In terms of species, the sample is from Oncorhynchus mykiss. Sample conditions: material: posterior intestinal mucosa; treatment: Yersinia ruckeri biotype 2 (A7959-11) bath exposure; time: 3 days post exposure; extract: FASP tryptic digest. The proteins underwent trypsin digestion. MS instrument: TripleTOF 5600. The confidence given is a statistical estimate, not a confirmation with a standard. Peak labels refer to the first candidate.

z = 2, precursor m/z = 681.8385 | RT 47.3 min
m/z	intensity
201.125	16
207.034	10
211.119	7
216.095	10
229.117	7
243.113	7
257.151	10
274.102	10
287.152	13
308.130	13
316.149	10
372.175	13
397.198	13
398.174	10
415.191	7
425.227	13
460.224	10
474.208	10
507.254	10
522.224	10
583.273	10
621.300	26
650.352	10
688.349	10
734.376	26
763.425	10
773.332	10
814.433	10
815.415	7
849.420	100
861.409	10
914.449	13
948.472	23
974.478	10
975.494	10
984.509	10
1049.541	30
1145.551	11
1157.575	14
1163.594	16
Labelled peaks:
ion	m/z
y4	522.224
y5	621.300
y6	734.376
y7	849.420
y8	948.472
y9	1049.541
y10	1163.594
b5	415.191
y10-H2O	1145.551
b5-NH3	398.174
internal NT	216.095
internal DI	229.117
internal TVD	316.149
Possible peptides:
1) GAANTVDIVTMDR, 0.99
Theoretical neutral mass: 1361.6609 Da
Mass error: +1.1 ppm
Explained intensity: 50%
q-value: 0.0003
Observed mass: 1361.662 Da
Order not shown by the fragments: G1-A3, T10-R13